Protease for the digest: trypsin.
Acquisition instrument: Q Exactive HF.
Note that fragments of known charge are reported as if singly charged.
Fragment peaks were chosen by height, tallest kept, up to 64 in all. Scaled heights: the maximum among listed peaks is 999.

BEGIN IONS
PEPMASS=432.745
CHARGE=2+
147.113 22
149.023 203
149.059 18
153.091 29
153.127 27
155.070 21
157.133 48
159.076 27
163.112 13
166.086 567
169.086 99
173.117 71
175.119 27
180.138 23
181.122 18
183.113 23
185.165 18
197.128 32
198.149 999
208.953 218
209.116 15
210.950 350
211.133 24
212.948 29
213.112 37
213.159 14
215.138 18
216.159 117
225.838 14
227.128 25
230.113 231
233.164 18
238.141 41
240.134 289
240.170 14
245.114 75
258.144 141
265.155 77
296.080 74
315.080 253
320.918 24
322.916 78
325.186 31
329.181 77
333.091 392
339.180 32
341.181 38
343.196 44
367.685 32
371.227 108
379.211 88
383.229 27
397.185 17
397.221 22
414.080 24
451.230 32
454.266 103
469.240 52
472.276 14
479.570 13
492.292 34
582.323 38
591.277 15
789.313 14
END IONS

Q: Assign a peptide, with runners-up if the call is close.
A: ASVITQVF (99%)

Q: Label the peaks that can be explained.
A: y1 = 166.086; y2 = 265.155; b2 = 159.076; b3 = 258.144; b4 = 371.227; b5 = 472.276; b3-H2O = 240.134; b5-H2O = 454.266; b6-H2O = 582.323; ITQ-H2O internal = 325.186; TQV internal = 329.181; ITQ internal = 343.196

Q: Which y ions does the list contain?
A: y1 and y2.

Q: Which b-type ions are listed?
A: b2, b3, b4 and b5.

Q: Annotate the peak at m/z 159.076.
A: mz=159.076; ion=b2; description=the first 2 residues (AS), charge 1+

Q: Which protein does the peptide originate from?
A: Vigilin (Hdlbp, Q8VDJ3), residues 73 to 80.